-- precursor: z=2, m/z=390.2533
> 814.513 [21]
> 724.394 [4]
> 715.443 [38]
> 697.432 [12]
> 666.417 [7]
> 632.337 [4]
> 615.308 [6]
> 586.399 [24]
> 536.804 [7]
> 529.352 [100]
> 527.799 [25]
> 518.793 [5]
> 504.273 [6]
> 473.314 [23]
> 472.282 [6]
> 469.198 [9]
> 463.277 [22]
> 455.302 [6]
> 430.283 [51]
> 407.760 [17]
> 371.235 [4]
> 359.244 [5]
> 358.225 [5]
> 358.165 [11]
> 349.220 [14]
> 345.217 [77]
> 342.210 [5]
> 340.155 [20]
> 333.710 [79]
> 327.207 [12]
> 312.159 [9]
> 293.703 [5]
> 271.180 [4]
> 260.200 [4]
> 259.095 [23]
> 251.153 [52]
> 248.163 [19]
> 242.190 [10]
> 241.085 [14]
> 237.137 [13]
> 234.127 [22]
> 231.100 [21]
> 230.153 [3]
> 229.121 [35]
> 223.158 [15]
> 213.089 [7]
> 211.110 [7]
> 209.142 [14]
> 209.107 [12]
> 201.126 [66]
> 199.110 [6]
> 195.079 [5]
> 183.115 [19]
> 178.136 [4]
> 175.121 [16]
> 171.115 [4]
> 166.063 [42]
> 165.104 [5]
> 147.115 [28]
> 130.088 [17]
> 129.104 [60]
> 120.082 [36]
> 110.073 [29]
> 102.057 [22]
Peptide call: IHVAAIR
Match confidence: 99%
Could also be: none
Mass error: +13.7 ppm; Backbone bonds with an ion: 5 of 6; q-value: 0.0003; Order not fixed by the main ion series: A5-I6
Fragment matches:
> 814.513 [21] = unknown
> 724.394 [4] = unknown
> 715.443 [38] = unknown
> 697.432 [12] = unknown
> 666.417 [7] = y6
> 632.337 [4] = unknown
> 615.308 [6] = unknown
> 586.399 [24] = unknown
> 536.804 [7] = unknown
> 529.352 [100] = y5
> 527.799 [25] = unknown
> 518.793 [5] = unknown
> 504.273 [6] = unknown
> 473.314 [23] = unknown
> 472.282 [6] = unknown
> 469.198 [9] = unknown
> 463.277 [22] = unknown
> 455.302 [6] = unknown
> 430.283 [51] = y4
> 407.760 [17] = unknown
> 371.235 [4] = unknown
> 359.244 [5] = y3
> 358.225 [5] = unknown
> 358.165 [11] = unknown
> 349.220 [14] = unknown
> 345.217 [77] = unknown
> 342.210 [5] = unknown
> 340.155 [20] = unknown
> 333.710 [79] = y6^2+
> 327.207 [12] = unknown
> 312.159 [9] = unknown
> 293.703 [5] = unknown
> 271.180 [4] = y2-NH3
> 260.200 [4] = unknown
> 259.095 [23] = unknown
> 251.153 [52] = b2
> 248.163 [19] = unknown
> 242.190 [10] = unknown
> 241.085 [14] = unknown
> 237.137 [13] = unknown
> 234.127 [22] = unknown
> 231.100 [21] = unknown
> 230.153 [3] = unknown
> 229.121 [35] = unknown
> 223.158 [15] = a2
> 213.089 [7] = unknown
> 211.110 [7] = unknown
> 209.142 [14] = unknown
> 209.107 [12] = unknown
> 201.126 [66] = unknown
> 199.110 [6] = unknown
> 195.079 [5] = unknown
> 183.115 [19] = unknown
> 178.136 [4] = unknown
> 175.121 [16] = y1
> 171.115 [4] = unknown
> 166.063 [42] = unknown
> 165.104 [5] = unknown
> 147.115 [28] = unknown
> 130.088 [17] = unknown
> 129.104 [60] = unknown
> 120.082 [36] = unknown
> 110.073 [29] = immonium H
> 102.057 [22] = unknown
Another precursor seems to contribute: VEEVELKPTK [z=3] - y1 147.115, b2 229.121, y2 248.163, y3 345.217, b3 358.165, y4 473.314, y5 586.399, y6 715.443, y7 814.513

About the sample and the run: Digested with trypsin. Tandem mass spectra were obtained on Q Exactive HF-X by means of HCD fragmentation.